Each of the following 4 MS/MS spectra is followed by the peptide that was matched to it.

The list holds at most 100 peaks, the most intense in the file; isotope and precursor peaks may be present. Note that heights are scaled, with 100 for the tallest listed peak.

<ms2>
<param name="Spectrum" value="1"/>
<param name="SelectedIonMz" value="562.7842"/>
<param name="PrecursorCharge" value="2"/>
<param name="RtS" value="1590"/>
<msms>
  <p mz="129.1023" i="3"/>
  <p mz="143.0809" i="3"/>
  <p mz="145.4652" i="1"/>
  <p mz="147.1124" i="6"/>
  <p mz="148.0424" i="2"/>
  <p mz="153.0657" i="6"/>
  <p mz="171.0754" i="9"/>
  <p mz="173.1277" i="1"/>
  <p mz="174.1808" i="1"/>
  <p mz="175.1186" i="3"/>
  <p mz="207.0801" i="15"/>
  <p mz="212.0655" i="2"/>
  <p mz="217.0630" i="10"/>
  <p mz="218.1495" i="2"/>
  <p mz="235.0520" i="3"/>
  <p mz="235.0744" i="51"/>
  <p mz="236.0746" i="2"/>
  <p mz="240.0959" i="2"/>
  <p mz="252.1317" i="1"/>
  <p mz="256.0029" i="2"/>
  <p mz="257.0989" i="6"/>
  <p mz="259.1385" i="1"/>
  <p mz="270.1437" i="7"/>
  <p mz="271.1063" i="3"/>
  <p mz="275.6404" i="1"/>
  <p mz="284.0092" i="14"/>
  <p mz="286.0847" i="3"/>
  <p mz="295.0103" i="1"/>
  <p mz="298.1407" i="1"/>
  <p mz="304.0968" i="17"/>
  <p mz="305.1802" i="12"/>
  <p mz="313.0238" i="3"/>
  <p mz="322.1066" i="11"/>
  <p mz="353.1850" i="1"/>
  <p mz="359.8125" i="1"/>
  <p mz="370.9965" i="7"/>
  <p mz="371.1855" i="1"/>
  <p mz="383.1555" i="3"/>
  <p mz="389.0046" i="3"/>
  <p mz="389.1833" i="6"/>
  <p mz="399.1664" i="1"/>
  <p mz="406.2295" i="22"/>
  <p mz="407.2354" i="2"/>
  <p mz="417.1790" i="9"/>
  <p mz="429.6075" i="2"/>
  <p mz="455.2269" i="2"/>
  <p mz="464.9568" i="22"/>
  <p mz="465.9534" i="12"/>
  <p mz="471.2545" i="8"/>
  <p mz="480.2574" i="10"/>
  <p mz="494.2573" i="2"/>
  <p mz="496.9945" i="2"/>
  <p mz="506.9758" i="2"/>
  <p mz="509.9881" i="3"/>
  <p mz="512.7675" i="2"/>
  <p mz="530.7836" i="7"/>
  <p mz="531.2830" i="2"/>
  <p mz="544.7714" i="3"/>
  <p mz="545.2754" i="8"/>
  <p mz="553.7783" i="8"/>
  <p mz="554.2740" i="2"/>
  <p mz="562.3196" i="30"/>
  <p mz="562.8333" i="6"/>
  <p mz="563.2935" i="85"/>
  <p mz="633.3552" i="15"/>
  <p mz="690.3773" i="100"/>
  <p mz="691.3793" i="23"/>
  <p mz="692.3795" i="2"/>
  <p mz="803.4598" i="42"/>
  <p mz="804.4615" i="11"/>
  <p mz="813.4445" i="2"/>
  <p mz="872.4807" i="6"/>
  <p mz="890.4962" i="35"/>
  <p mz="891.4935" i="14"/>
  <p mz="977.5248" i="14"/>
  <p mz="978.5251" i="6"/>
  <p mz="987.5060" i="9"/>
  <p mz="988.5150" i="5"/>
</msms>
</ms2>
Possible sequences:
* M(+15.99)SSLGAGVTSAK (firm, 99%)
Peak assignments:
  129.10 y1-H2O+
  147.11 y1+
  171.08 b2-CH4SO+
  207.08 a2+
  217.06 b2-H2O+
  218.15 y2+
  235.07 b2+
  304.10 b3-H2O+
  305.18 y3+
  322.11 b3+
  406.23 y4+
  407.24 y4+ 13C
  417.18 b4-H2O+
  480.26 y11-H2O++
  530.78 precursor-CH4SO++
  531.28 precursor-CH4SO++ 13C
  553.78 precursor-H2O++
  633.36 y7+
  690.38 y8+
  691.38 y8+ 13C
  692.38 y8+ 13C2
  803.46 y9+
  804.46 y9+ 13C
  872.48 y10-H2O+
  890.50 y10+
  891.49 y10+ 13C
  977.52 y11+
  978.53 y11+ 13C

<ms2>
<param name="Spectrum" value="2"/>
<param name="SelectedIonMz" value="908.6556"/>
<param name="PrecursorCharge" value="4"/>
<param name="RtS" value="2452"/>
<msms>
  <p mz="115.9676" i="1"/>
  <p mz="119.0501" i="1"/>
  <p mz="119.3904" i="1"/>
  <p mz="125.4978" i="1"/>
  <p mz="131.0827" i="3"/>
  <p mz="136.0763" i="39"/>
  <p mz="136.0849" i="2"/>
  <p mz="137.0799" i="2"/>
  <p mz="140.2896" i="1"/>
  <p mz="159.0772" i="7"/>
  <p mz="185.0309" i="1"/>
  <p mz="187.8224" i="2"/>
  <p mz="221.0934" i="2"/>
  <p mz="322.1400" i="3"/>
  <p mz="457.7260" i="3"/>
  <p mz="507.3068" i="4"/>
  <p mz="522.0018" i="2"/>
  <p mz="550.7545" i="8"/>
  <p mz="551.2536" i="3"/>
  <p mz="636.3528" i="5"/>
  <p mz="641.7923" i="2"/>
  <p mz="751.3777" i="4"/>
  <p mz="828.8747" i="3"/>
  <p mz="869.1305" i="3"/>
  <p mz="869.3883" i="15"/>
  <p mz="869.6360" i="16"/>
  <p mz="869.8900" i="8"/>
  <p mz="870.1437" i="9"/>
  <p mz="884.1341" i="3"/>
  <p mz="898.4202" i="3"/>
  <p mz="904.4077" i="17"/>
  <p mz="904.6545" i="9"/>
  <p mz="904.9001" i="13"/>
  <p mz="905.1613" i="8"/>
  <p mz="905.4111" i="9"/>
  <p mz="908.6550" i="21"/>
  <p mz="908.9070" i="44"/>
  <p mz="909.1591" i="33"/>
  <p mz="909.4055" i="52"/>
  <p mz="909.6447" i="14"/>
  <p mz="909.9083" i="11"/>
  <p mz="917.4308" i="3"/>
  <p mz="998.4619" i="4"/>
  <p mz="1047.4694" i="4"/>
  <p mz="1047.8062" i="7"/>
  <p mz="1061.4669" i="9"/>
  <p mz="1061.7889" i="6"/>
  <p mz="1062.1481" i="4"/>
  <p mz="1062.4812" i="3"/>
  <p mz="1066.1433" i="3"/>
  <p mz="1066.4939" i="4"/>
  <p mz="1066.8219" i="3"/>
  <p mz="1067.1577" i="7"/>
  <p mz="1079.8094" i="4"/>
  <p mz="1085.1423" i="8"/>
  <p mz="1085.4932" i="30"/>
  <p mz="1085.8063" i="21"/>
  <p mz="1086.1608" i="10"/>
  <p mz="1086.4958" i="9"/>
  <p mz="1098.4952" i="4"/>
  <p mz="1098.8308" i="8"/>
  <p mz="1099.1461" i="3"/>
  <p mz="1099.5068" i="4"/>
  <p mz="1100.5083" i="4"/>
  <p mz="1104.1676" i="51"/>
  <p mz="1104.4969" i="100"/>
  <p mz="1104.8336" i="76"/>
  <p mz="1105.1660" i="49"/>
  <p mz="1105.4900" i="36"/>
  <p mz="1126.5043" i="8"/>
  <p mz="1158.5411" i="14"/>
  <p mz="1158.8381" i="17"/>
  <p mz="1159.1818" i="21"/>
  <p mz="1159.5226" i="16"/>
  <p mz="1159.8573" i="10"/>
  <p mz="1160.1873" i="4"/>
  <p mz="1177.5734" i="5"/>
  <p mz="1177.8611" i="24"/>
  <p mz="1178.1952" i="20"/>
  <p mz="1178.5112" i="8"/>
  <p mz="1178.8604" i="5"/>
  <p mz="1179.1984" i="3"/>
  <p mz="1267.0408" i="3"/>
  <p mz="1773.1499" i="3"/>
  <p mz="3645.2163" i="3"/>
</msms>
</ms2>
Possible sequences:
* TGYGGGFNERENVEYIEREESDGEYDEFGRK (good, 90%)
Peak assignments:
  131.08 a2+
  136.08 Imm-Y
  137.08 Imm-Y 13C
  159.08 b2+
  221.09 internal GY
  322.14 b3+
  457.73 y7++
  507.31 y4+
  550.75 y9++
  551.25 y9++ 13C
  636.35 y5+
  751.38 y6+
  904.41 precursor-NH3++++
  904.65 precursor-NH3++++ 13C
  904.90 precursor-NH3++++ 13C2
  908.66 precursor++++
  908.91 precursor++++ 13C
  909.16 precursor++++ 13C2
  909.41 precursor++++ 13C3
  1061.47 y17++
  1066.14 y26+++
  1085.14 y27+++
  1100.51 y9+
  1104.17 y28+++
  1104.50 y28+++ 13C
  1104.83 y28+++ 13C2
  1105.17 y28+++ 13C3

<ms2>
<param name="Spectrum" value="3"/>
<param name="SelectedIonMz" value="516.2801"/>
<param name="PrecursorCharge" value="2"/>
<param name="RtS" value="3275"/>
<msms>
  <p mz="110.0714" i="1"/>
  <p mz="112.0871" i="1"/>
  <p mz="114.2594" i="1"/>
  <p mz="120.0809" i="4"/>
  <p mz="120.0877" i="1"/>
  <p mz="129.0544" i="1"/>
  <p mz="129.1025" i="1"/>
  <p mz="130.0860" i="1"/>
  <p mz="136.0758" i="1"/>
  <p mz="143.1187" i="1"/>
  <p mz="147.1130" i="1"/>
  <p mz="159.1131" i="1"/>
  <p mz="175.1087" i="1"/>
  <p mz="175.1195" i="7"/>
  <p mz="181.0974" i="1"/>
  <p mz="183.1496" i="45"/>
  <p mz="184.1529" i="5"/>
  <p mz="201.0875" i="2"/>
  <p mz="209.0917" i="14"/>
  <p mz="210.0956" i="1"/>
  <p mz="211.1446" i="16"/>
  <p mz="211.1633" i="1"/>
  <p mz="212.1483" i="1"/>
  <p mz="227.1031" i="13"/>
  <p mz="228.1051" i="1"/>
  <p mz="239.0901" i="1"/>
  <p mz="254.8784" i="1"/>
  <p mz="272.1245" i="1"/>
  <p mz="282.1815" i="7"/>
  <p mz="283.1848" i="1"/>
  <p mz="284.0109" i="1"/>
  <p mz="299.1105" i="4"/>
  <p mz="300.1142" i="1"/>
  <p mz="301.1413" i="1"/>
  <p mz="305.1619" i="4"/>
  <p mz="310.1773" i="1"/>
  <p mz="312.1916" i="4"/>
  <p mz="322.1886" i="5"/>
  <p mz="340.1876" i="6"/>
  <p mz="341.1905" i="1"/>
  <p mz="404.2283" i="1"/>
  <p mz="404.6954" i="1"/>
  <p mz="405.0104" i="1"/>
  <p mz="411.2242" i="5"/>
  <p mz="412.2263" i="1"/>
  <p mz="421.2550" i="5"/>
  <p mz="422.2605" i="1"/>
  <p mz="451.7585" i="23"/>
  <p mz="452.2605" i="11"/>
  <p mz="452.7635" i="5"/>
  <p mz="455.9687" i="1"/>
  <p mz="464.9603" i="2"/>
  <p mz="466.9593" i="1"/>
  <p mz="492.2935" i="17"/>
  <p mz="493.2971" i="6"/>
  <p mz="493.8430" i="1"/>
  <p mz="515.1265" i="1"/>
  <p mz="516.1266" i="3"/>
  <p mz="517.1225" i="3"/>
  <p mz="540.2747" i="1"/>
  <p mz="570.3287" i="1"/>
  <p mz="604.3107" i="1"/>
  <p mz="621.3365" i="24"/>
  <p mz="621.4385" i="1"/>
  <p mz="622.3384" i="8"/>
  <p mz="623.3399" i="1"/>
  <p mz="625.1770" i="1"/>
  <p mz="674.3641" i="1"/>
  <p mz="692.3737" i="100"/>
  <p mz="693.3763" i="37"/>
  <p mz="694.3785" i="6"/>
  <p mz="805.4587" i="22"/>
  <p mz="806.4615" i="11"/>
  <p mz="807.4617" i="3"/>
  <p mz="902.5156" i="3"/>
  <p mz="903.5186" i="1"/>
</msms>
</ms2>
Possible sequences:
* (+42.01)-SPIAEAVFR (firm, 99%)
Peak assignments:
  112.09 Imm-R-NH3
  120.08 Imm-F
  175.12 y1+
  183.15 internal PI-CO
  184.15 internal PI-CO 13C
  201.09 internal AE
  209.09 b2-H2O+
  210.10 b2-H2O+ 13C
  211.14 internal PI
  212.15 internal PI 13C
  227.10 b2+
  228.11 b2+ 13C
  272.12 internal AEA
  282.18 internal PIA
  283.18 internal PIA 13C
  305.16 y2-NH3+
  312.19 a3+
  322.19 y2+
  340.19 b3+
  341.19 b3+ 13C
  404.23 y3-NH3+
  411.22 b4+
  412.23 b4+ 13C
  421.26 y3+
  422.26 y3+ 13C
  451.76 y8++
  452.26 y8++ 13C
  452.76 y8++ 13C2
  492.29 y4+
  493.30 y4+ 13C
  604.31 y5-NH3+
  621.34 y5+
  622.34 y5+ 13C
  623.34 y5+ 13C2
  674.36 y6-H2O+
  692.37 y6+
  693.38 y6+ 13C
  694.38 y6+ 13C2
  805.46 y7+
  806.46 y7+ 13C
  807.46 y7+ 13C2
  902.52 y8+
  903.52 y8+ 13C

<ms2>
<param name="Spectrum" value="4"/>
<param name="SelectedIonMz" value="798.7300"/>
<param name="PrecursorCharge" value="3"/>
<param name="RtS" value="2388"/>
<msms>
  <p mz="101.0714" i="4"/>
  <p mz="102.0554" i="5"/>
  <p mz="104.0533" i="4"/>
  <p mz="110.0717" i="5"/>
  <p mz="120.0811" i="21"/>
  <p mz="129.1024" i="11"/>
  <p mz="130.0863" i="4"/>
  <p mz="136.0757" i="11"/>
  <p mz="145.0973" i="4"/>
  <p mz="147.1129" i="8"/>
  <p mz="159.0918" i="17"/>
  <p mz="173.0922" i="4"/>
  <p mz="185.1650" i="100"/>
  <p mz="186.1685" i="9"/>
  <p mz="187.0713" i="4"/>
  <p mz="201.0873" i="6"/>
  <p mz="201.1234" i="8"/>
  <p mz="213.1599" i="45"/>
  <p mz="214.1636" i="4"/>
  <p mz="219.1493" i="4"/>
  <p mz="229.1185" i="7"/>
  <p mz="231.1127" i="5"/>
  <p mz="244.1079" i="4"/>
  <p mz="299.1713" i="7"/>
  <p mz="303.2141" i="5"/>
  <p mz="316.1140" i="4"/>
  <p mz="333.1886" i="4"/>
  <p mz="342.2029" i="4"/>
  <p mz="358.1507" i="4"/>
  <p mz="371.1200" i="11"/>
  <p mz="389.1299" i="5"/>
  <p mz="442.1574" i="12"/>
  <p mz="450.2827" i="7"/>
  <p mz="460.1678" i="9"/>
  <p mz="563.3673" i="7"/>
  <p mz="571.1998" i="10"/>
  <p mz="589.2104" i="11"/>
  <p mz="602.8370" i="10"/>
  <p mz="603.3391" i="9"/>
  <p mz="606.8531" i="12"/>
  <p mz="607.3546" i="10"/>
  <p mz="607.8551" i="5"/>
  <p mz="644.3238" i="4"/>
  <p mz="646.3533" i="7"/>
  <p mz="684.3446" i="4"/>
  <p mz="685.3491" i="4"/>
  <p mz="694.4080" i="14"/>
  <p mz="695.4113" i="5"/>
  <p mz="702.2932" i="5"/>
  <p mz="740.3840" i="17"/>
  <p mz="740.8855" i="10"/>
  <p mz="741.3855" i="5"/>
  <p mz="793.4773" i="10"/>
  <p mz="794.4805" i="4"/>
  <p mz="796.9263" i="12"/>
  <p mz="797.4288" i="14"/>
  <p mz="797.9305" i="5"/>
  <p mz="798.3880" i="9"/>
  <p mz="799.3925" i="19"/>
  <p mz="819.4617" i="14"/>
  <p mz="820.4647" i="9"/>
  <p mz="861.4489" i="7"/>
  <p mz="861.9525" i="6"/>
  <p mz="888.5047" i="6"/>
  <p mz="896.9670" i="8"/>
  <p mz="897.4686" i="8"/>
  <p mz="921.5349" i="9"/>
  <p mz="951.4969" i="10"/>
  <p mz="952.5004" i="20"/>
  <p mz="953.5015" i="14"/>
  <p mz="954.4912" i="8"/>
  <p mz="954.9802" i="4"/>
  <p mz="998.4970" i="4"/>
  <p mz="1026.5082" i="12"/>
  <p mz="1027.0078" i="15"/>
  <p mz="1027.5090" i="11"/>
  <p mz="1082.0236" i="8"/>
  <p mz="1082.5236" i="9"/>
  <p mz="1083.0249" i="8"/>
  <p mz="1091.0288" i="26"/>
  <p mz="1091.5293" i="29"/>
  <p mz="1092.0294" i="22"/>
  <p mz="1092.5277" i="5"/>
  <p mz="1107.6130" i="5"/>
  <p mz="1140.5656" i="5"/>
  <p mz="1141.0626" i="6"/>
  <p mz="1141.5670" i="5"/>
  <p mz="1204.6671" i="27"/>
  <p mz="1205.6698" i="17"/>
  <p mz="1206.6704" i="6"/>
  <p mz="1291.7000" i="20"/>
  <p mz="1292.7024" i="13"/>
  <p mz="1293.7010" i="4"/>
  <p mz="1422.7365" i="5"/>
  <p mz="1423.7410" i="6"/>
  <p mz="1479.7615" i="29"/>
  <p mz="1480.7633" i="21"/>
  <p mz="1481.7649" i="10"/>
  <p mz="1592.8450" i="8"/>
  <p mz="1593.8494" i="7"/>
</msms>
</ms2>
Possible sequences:
* IVEGSDAEIGMSPWQVMLFRK isolated at M+1 (good, 90%)
Peak assignments:
  101.07 Imm-Q
  102.06 Imm-E
  104.05 Imm-M
  120.08 Imm-F
  129.10 y1-H2O+
  130.09 y1-NH3+
  147.11 y1+
  159.09 Imm-W
  173.09 internal AE-CO
  185.17 a2+
  186.17 a2+ 13C
  187.07 internal EG
  201.09 internal AE
  201.12 internal VE-CO
  213.16 b2+
  214.16 b2+ 13C
  229.12 internal VE
  303.21 y2+
  316.11 internal DAE
  342.20 b3+
  389.13 internal EGSD
  450.28 y3+
  563.37 y4+
  602.84 y9++
  603.34 y9++ 13C
  646.35 y10++
  694.41 y5+
  695.41 y5+ 13C
  740.38 y12++
  740.89 y12++ 13C
  741.39 y12++ 13C2
  793.48 y6+
  794.48 y6+ 13C
  796.93 y13++
  797.43 y13++ 13C
  797.93 y13++ 13C2
  861.45 y14++
  861.95 y14++ 13C
  896.97 y15++
  897.47 y15++ 13C
  921.53 y7+
  1026.51 y18++
  1027.01 y18++ 13C
  1027.51 y18++ 13C2
  1082.02 y19-H2O++
  1082.52 y19-H2O++ 13C
  1083.02 y19-H2O++ 13C2
  1091.03 y19++
  1091.53 y19++ 13C
  1092.03 y19++ 13C2
  1092.53 y19++ 13C3
  1107.61 y8+
  1140.57 y20++
  1141.06 y20++ 13C
  1141.57 y20++ 13C2
  1204.67 y9+
  1205.67 y9+ 13C
  1206.67 y9+ 13C2
  1291.70 y10+
  1292.70 y10+ 13C
  1293.70 y10+ 13C2
  1422.74 y11+
  1423.74 y11+ 13C
  1479.76 y12+
  1480.76 y12+ 13C
  1481.76 y12+ 13C2
  1592.85 y13+
  1593.85 y13+ 13C

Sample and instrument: The sample comes from Homo sapiens. The digest was prepared with trypsin. Fragmentation used: HCD.